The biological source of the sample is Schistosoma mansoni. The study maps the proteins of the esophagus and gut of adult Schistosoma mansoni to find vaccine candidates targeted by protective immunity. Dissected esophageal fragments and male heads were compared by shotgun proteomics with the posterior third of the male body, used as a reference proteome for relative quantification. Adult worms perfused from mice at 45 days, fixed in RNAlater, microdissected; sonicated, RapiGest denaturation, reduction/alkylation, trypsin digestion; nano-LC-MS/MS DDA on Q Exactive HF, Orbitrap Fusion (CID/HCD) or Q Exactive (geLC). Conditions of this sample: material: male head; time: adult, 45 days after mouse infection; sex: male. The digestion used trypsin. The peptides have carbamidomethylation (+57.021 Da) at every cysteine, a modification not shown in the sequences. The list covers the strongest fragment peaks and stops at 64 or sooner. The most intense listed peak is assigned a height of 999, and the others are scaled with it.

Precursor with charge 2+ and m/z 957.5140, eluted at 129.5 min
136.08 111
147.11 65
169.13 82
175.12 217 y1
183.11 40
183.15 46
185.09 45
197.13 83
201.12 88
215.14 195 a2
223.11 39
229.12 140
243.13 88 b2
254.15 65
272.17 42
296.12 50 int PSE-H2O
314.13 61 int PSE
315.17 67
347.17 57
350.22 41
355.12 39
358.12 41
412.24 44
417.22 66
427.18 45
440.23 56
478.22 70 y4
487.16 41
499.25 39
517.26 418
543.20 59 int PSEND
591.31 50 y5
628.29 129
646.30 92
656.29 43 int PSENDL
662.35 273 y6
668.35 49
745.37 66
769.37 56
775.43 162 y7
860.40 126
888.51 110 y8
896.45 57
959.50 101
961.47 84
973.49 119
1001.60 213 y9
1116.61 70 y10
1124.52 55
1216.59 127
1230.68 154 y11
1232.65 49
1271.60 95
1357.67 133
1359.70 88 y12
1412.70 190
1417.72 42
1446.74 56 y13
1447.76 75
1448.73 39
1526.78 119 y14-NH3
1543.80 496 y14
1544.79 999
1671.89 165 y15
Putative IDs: {"EIKPSENDLLIAITSDR": "high, 99%"}
Modifications: none | Precursor mass error: +1.5 ppm | Matched intensity: 38% | Backbone bonds with an ion: 13 of 16 | Protein match: F-ATPase gamma subunit (G4LVB6) | Location: 79-95 | Organism: Schistosoma mansoni | Precursor neutral mass: 1913.013 Da | Order taken from the database: E1-I2, T14-D16
Likely co-fragmented peptide: LDSSTPVGWIDVEPSEGK, charge 2, m/z 958.47; its peaks: y1 = 147.11; b2 = 229.12; y5 = 517.26; y6 = 646.30; y7 = 745.37; y8 = 860.40; y9 = 973.49; y13 = 1412.70